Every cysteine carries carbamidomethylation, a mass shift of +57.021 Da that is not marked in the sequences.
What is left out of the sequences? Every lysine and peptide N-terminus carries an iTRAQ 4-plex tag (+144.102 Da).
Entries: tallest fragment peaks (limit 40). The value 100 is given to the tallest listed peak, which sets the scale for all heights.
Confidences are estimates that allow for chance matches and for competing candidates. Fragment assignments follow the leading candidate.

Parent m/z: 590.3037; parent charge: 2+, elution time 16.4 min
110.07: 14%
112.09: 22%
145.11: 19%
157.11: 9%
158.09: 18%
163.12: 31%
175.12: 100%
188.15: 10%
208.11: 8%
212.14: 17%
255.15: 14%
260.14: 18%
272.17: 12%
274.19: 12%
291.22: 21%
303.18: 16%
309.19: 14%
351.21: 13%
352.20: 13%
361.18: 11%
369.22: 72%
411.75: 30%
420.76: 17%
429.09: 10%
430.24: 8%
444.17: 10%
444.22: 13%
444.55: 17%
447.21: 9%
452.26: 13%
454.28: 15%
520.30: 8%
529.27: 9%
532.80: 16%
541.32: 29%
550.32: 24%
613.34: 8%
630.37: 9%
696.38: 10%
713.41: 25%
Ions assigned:
175.12: y1
272.17: y2
369.22: y3
260.14: b1
361.18: b2
630.37: b4
157.11: y1-H2O
158.09: y1-NH3
255.15: y2-NH3
351.21: y3-H2O
352.20: y3-NH3
452.26: y4-H3PO4
411.75: y7-H3PO4^2
613.34: b4-NH3
713.41: b5-H3PO4
541.32: precursor-H3PO4^2
112.09: imm(R-NH3)
145.11: tag ion
Candidates, best first:
1. DTLRT[Phospho]PPR: 99%
PTMs: phosphorylation on T5
Elemental formula: C44[13C]3H83N15[15N]O17P
Calculated monoisotopic mass: 1178.5931 Da
Explained intensity: 59%
Bonds covered: 6 of 7
From protein: Serine/arginine repetitive matrix protein 2 (SRRM2, Q9UQ35)
Observed mass: 1178.593 Da

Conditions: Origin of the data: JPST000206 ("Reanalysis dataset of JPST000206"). The sample under study is from Homo sapiens. Sample conditions: strain: HCT116; material: cells; extract: IMAC phosphopeptide enrichment; itraq mix: metastatic clone (116, 117) and non-metastatic parent clone (114, 115). The digesting enzyme was trypsin. Note that the instrument was LTQ Orbitrap Velos.